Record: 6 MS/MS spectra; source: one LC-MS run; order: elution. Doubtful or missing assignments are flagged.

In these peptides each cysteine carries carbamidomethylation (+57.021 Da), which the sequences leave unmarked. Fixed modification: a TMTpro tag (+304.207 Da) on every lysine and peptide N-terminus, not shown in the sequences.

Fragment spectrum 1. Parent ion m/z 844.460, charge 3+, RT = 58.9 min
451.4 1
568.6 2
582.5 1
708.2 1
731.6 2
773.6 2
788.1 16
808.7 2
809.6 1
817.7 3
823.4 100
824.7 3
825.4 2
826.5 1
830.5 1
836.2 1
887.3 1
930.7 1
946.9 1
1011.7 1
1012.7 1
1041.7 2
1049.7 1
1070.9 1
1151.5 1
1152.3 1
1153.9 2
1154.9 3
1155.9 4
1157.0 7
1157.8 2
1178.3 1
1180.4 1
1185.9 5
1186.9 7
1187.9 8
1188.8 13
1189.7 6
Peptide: SGTGIAAM(ox)SVMRPEQIMK 0.50 / SGTGIAAMSVM(ox)RPEQIMK 0.40
Observed mass: 2530.358 Da
Explained peaks, taking the likeliest candidate: {"823.4": "y4", "1188.8": "y7-17", "1189.7": "y7-17 13C"}

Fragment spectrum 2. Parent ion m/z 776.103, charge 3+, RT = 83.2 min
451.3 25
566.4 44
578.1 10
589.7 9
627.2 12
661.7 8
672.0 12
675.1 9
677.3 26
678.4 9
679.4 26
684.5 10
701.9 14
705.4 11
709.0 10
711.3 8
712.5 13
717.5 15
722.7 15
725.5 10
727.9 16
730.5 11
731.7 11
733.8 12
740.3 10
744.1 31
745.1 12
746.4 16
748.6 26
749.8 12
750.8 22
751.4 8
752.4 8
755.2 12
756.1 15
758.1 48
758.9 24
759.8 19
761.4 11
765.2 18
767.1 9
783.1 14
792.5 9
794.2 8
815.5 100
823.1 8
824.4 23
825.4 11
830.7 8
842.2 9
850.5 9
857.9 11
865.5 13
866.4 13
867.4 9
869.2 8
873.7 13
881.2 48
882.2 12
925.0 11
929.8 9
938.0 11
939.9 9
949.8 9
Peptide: GSAAAAVAGLECATLLDK 0.90
Modifications: only the fixed ones
Bonds covered: 6 of 17
Observed mass: 2325.287 Da
Explained peaks: {"451.3": "y1", "566.4": "y2", "679.4": "y3", "712.5": "y10^2", "717.5": "b13^2", "792.5": "y4", "815.5": "b15-18^2", "881.2": "b16^2"}

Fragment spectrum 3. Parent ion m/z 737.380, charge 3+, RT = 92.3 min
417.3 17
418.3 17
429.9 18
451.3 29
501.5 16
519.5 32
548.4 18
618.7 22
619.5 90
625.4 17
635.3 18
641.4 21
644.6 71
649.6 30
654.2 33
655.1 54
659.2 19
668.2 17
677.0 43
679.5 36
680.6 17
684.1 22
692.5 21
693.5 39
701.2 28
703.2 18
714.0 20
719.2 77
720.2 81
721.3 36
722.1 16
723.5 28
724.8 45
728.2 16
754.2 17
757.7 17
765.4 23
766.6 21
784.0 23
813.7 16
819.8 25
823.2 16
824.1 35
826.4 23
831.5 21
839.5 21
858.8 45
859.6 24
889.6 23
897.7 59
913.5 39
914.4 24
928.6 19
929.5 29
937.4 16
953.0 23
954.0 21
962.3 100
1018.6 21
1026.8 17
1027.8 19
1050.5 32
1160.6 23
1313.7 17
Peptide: LTPLEACAHSFFDELR 0.99
Modifications: only the fixed ones
Bonds covered: 10 of 15
Observed mass: 2209.118 Da
Explained peaks: {"417.3": "y3", "519.5": "b2", "641.4": "y10^2", "649.6": "b9^2", "677.0": "y11^2", "679.5": "y5", "680.6": "y5 13C", "684.1": "b10-18^2", "757.7": "b11-18^2", "826.4": "y6", "858.8": "b5", "859.6": "b5 13C", "897.7": "b13^2", "913.5": "y7", "914.4": "y7 13C", "929.5": "b6", "962.3": "b14^2", "1018.6": "b15^2", "1050.5": "y8", "1160.6": "b8"}

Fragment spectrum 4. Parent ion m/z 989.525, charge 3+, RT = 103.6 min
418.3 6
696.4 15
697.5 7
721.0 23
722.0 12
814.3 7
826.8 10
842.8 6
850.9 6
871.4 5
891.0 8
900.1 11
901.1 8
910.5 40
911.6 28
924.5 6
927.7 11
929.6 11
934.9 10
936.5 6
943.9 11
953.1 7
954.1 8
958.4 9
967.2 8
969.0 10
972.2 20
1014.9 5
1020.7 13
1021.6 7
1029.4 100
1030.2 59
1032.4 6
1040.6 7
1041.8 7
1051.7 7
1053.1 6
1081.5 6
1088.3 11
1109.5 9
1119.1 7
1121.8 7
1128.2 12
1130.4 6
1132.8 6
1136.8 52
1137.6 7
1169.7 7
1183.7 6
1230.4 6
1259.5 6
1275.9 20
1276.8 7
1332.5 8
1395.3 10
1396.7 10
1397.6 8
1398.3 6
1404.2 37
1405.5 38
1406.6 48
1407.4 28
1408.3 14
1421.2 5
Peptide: LYDVDGNGCIDRDELLTIIQAIR 0.99
Modifications: only the fixed ones
Bonds covered: 9 of 22
Observed mass: 2965.553 Da
Explained peaks: {"418.3": "b1", "696.4": "b3", "697.5": "b3 13C", "721.0": "y12^2", "910.5": "b5", "911.6": "b5 13C", "927.7": "y8", "943.9": "y16^2", "1020.7": "b15^2", "1029.4": "y18^2", "1040.6": "y9", "1081.5": "b7", "1169.7": "y10", "1396.7": "b22^2"}

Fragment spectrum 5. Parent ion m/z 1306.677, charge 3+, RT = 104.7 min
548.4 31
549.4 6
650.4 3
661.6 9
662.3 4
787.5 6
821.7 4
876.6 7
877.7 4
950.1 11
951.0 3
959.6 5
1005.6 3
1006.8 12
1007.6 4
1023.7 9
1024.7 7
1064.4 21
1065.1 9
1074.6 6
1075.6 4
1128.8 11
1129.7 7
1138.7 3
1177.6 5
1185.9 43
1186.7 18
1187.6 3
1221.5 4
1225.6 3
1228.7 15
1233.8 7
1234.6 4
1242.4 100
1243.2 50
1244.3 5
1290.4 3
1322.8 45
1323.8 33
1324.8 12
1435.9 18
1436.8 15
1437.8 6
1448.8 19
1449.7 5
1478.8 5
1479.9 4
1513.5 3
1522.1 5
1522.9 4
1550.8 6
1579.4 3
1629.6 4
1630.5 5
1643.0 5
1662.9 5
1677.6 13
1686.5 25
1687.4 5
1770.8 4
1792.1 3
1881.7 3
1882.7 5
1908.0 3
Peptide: VFVHGDDLSGFYQEIDENILPSDFGGTLPK 0.99
Modifications: only the fixed ones
Bonds covered: 19 of 29
Observed mass: 3917.009 Da
Explained peaks: {"548.4": "y2", "549.4": "y2 13C", "650.4": "b3", "661.6": "y3", "787.5": "b4", "821.7": "b12^2", "876.6": "y6", "877.7": "y6 13C", "950.1": "b14^2", "959.6": "b6", "1005.6": "y7-18", "1006.8": "b15^2", "1023.7": "y7", "1024.7": "y7 13C", "1064.4": "b16^2", "1074.6": "b7", "1075.6": "b7 13C", "1128.8": "b17^2", "1138.7": "y8", "1185.9": "b18^2", "1225.6": "y9", "1242.4": "b19^2", "1322.8": "y10", "1323.8": "y10 13C", "1435.9": "y11", "1436.8": "y11 13C", "1478.8": "b11", "1479.9": "b11 13C", "1662.9": "y13", "1677.6": "b28-17^2", "1792.1": "y14"}

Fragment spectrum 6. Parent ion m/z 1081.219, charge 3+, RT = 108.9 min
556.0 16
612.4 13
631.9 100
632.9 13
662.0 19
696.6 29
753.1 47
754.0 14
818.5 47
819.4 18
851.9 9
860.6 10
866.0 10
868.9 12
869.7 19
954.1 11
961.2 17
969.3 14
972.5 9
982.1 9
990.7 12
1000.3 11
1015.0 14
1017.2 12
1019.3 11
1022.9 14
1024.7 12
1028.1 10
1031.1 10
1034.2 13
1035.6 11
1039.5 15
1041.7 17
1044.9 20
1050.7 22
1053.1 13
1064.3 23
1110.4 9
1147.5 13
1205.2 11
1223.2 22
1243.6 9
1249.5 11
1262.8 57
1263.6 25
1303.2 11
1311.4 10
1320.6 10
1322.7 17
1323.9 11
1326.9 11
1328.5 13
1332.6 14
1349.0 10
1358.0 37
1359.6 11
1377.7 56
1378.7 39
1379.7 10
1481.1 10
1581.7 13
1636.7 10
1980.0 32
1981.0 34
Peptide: QQCMEELVSLITQDPPLDMEEK 0.90
Modifications: only the fixed ones
Bonds covered: 9 of 21
Observed mass: 3240.635 Da
Explained peaks: {"612.4": "b7^2", "631.9": "y8^2", "662.0": "b8^2", "818.5": "b11^2", "860.6": "y12^2", "868.9": "b12^2", "990.7": "b14^2", "1039.5": "b15^2", "1110.4": "b6", "1262.8": "y8", "1263.6": "y8 13C", "1322.7": "b8", "1359.6": "y9-18", "1377.7": "y9", "1378.7": "y9 13C", "1980.0": "b14", "1981.0": "b14 13C"}

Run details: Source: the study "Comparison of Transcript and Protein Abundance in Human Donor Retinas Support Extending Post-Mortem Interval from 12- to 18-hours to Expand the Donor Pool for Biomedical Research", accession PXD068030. Organism(s): Homo sapiens. Conditions of this sample: material: retina (macular punch inferior to fovea); mixed in multiplex: post-mortem interval 12 h and 18 h, 7 donors; fraction: high pH fraction 28% acetonitrile. Cleavage enzyme: trypsin. How were the spectra acquired? On Orbitrap Eclipse, using CID. The fragment scans are low resolution (about ±0.5 m/z).